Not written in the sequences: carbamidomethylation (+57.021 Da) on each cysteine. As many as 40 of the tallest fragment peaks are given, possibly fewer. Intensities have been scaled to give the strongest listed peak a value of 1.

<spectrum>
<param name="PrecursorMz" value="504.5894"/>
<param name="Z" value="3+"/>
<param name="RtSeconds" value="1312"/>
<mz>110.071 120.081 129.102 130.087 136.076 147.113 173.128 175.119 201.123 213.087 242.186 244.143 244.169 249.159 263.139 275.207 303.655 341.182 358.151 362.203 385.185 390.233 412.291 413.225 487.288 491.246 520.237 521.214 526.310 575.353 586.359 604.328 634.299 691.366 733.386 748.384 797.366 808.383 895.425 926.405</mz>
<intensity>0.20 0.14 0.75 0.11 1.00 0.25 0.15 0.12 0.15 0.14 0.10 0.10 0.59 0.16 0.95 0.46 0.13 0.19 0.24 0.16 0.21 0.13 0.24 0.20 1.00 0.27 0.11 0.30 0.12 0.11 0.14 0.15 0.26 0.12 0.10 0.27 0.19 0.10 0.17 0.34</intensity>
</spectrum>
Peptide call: GYHYIYEVPDKK (prob. 99%)
Mods: none
Chemical formula: C72H102N16O20
Monoisotopic mass: 1510.7456 Da
Matched intensity: 54%
Bonds covered: 9 of 11
Organism: Psylliodes chrysocephalus
Order not fixed by the main ion series: G1-H3
Fragment annotation: 110.071 = imm. H, 129.102 = y1-H2O, 130.087 = y1-NH3, 136.076 = imm. Y, 147.113 = y1, 213.087 = PD internal, 275.207 = y2, 341.182 = PDK internal, 358.151 = b3, 390.233 = y3, 487.288 = y4, 521.214 = b4, 586.359 = y5, 634.299 = b5, 797.366 = b6, 926.405 = b7
Probable second peptide in the scan: KVAIYSTGSLESQK/3 at m/z 504.27, with 362.203 = y3, 412.291 = b4, 491.246 = y4, 575.353 = b5, 604.328 = y5, 691.366 = y6, 748.384 = y7

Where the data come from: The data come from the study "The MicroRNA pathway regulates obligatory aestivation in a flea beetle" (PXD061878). Species of origin: Psylliodes chrysocephalus. Conditions of this sample: material: whole body, adult females (pool of 4). Cleaved with trypsin. Recorded with HCD fragmentation (instrument: Q Exactive).